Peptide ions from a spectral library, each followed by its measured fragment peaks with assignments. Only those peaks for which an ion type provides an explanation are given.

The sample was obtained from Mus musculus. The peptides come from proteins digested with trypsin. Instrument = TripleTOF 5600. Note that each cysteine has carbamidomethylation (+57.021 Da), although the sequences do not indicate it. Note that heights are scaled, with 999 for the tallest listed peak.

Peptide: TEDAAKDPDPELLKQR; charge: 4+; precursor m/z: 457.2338
102.055 366 imm(E)
175.122 305 y1
213.087 366 b2-H2O
231.096 322 b2
286.147 555 y2-NH3
303.175 305 y2
386.201 390 int. DAAK
393.753 216 y6(2+)
442.274 979 y7(2+)
532.618 306 y14(3+)
544.357 977 y4
598.280 277 b6-H2O
657.437 999 y5
786.475 305 y6
866.503 245 y7-NH3
943.410 122 b9
1095.600 549 y9
P(correct): 0.99

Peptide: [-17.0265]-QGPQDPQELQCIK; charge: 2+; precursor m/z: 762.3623
147.113 163 y1
226.120 165 int. PQ
366.177 74 a4
394.173 261 b4
420.230 299 y3
491.191 59 b5-H2O
492.180 149 b5-NH3
509.197 544 b5
531.260 74 y4-NH3
548.288 256 y4
596.299 153 int. PQELQ
661.362 150 y5
678.328 89 y11(2+)
753.371 60 precursor-H2O(2+)
753.852 89 precursor-NH3(2+)
790.409 181 y6
863.339 108 b8
918.487 45 y7
976.443 240 b9
997.520 108 y8-H2O
998.495 104 y8-NH3
1015.535 999 y8
1113.506 45 y9-NH3
1130.540 210 y9
1264.510 59 b11
P(correct): 0.99